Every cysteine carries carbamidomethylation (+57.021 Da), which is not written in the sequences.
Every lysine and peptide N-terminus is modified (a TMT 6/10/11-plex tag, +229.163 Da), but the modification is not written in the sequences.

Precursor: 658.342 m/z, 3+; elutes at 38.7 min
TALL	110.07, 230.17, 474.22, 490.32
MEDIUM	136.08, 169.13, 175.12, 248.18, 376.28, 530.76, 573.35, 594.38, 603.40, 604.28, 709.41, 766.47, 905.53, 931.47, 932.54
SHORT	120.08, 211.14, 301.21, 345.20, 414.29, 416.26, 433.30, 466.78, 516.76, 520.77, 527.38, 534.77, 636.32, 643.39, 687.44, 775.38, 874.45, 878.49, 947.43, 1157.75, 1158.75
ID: CHTGFDLM[Oxidation]YIGGK (secure)
Mods: oxidation on M8
Formula: C82[13C]8H139N19[15N]2O24S2
Monoisotopic mass: 1971.9952 Da
Share of listed intensity explained: 57%
Backbone bonds with an ion: 7 of 12
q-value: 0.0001
Source protein: Nephronectin (Npnt, A0A0G2K8C1)
Protein's organism: Rattus norvegicus
Measured neutral mass: 1972.004 Da
Interpreted peaks: Imm-H 110.07 | Imm-F 120.08 | Imm-Y 136.08 | whole tag 230.17 | y1 376.28 | y2 433.30 | b6++ 474.22 | y3 490.32 | b7++ 530.76 | y4 603.40 | b8++ 604.28 | y5 766.47 | b6 947.43

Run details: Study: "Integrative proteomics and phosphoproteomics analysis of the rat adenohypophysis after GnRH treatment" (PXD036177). Sample organism: Rattus norvegicus. Sample conditions: material: adenohypophysis; multiplexed conditions: negative control and GnRH (gonadorelin) treated. Protease: trypsin. The mass spectrometer used was Q Exactive HF, with HCD as the fragmentation method.